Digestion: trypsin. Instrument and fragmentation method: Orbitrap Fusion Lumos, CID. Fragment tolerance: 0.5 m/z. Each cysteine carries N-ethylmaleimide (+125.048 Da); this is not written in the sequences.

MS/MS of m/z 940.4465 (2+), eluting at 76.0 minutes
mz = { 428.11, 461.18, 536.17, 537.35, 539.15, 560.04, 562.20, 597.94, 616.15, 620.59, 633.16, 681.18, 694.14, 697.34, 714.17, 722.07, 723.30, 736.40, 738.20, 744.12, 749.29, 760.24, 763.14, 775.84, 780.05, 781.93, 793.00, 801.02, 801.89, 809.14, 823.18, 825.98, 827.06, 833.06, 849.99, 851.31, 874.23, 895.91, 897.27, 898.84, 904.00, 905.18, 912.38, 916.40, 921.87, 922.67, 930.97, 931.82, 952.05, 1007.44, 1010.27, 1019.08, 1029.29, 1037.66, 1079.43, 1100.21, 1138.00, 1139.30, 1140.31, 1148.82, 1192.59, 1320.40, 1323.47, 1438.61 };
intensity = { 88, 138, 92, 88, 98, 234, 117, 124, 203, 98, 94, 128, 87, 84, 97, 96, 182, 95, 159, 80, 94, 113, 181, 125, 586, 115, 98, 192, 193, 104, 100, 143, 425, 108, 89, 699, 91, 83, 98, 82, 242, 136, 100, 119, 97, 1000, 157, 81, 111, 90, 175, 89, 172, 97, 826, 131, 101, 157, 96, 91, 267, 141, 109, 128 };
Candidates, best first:
#1 IIQSDMLCAGYVEGQK, probability 99%
Modifications: only the fixed ones
Formula: C81H130N20O27S2
Calculated mass: 1878.8856 Da
Precursor mass error: -3.8 ppm
Explained intensity: 38%
Bonds covered: 10 of 15
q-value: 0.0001
Protein match: Serine protease 30 (Prss30, Q9QYZ9)
Taxon: Mus musculus
Observed mass: 1878.878 Da
Order taken from the database: Q3-S4, E13-K16
Marked peaks:
ion	m/z
y(4)+	461.18
b(5)-H2O+	539.15
y(5)+	560.04
y(6)+	723.30
y(7)+	780.05
y(14)++	827.06
y(8)+	851.31
b(8)+	1029.29
y(9)+	1079.43
b(9)+	1100.21
y(10)+	1192.59
b(11)+	1320.40
y(11)+	1323.47
y(12)+	1438.61